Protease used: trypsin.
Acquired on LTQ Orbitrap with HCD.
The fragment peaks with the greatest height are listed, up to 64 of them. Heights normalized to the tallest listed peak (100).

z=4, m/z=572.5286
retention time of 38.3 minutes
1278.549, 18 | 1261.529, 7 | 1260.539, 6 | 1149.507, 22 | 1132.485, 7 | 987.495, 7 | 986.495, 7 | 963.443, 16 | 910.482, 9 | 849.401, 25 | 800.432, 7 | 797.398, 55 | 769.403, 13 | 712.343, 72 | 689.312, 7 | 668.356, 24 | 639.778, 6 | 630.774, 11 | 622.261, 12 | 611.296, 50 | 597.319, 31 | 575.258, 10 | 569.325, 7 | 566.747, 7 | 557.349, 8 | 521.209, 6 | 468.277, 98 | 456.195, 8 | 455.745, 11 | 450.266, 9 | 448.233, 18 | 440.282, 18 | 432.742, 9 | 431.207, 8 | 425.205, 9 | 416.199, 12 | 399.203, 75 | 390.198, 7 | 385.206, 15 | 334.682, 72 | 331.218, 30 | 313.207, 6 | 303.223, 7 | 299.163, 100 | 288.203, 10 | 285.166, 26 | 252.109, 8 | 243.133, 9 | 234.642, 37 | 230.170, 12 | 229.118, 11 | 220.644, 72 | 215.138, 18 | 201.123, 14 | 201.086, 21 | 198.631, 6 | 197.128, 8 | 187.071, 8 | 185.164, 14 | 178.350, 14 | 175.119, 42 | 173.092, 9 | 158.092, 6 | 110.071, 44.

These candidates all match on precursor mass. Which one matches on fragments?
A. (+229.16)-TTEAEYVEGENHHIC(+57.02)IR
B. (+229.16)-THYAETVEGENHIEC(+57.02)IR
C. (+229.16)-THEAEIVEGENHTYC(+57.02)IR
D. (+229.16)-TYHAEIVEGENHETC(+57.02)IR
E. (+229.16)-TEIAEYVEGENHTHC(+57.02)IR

C. Count the b and y ions that match: 4 for A, 6 for B, 24 for C, 4 for D and 4 for E.

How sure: 0.99
Fragment ions: b3^2 = 299.163, b2 = 468.277, b5^2 = 399.203, y5 = 712.343, b4^2 = 334.682, b5 = 797.398, y4 = 611.296, imm. H = 110.071, y1 = 175.119, b2^2 = 234.642, b3 = 597.319, b1 = 331.218, y6 = 849.401, b4 = 668.356, y9 = 1149.507, internal EA = 201.086, y10 = 1278.549, a2 = 440.282, internal EI-28 = 215.138, y3 = 448.233, y7 = 963.443, internal VE-28 = 201.123, a5 = 769.403, y6-18^2 = 416.199, tag ion = 230.170, b6^2 = 455.745, y10-18^2 = 630.774, internal VE = 229.118, y9^2 = 575.258, y2 = 288.203, internal EI = 243.133, y6^2 = 425.205, b2-18 = 450.266, b6 = 910.482, internal EA-28 = 173.092, internal NH = 252.109, internal EG = 187.071, y3-17 = 431.207, y11^2 = 689.312, b5-18^2 = 390.198, y10-17 = 1261.529, a3 = 569.325, y9-17 = 1132.485, y9-17^2 = 566.747, a1 = 303.223, y1-17 = 158.092, y10^2 = 639.778, y10-18 = 1260.539